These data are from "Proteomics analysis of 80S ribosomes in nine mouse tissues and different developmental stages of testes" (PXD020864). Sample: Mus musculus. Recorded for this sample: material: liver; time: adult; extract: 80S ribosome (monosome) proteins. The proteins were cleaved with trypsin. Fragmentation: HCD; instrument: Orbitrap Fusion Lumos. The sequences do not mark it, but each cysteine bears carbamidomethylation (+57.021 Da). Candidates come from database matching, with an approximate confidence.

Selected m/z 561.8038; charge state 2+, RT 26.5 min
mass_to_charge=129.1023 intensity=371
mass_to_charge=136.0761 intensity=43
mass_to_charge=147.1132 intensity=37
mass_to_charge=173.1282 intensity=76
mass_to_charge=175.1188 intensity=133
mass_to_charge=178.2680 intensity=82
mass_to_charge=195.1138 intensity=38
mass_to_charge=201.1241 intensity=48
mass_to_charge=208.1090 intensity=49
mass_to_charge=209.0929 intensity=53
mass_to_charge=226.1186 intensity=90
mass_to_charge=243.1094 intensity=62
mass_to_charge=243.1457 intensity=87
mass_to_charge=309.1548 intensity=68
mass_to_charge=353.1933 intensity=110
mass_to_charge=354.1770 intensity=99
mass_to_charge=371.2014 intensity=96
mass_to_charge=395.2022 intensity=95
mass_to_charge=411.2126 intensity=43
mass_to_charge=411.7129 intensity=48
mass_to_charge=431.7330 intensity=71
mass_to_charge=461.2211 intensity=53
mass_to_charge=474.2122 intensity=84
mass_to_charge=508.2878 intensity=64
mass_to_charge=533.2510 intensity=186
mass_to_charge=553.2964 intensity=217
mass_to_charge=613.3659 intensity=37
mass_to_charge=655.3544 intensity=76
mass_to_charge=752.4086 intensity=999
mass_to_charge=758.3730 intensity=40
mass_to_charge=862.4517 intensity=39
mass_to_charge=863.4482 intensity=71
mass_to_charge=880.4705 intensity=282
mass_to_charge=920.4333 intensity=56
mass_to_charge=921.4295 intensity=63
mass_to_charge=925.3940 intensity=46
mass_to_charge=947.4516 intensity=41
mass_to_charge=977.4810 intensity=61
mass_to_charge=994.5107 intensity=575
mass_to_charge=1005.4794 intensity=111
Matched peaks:
ion	m/z
immonium Y	136.0761
y1+	175.1188
b2-NH3+	226.1186
internal NQ	243.1094
b2+	243.1457
b3-H2O+	353.1933
b3-NH3+	354.1770
b3+	371.2014
y3+	395.2022
y4+	508.2878
precursor-NH3++	553.2964
y5+	655.3544
y6+	752.4086
y7-NH3+	863.4482
y7+	880.4705
y8-NH3+	977.4810
y8+	994.5107
Match: KNQPFLGYR [almost certain]
Modifications: none; Molecular formula: C52H79N15O13; Backbone bonds with an ion: 7 of 8; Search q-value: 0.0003; From protein: Long-chain fatty acid transport protein 5 (Slc27a5, Q4LDG0); Residues: 500-508